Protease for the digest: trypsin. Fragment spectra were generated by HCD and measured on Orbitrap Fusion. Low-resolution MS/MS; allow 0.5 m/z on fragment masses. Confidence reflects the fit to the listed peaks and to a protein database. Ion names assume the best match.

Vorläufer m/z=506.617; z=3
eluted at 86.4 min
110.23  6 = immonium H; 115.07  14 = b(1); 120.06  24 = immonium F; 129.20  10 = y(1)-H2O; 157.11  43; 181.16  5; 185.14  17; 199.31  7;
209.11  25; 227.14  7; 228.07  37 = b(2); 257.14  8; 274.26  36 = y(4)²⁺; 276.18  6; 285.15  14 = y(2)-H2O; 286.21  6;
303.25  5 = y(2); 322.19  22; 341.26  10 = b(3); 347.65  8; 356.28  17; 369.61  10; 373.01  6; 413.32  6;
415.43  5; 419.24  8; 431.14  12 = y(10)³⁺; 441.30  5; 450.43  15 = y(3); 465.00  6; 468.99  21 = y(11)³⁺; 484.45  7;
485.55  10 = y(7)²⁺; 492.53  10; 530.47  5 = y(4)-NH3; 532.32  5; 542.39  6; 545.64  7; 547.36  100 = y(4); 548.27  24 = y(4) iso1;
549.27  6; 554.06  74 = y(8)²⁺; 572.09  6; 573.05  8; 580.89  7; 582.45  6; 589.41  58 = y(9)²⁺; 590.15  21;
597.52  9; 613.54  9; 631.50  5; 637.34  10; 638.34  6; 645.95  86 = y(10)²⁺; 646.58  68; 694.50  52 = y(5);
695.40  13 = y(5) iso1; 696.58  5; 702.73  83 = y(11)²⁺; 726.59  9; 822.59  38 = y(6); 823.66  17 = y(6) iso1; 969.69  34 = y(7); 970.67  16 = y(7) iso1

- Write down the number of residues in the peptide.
  12 residues long.

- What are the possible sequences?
  1. [Carbamyl]-ALLAHFKFPFRQ: fairly confident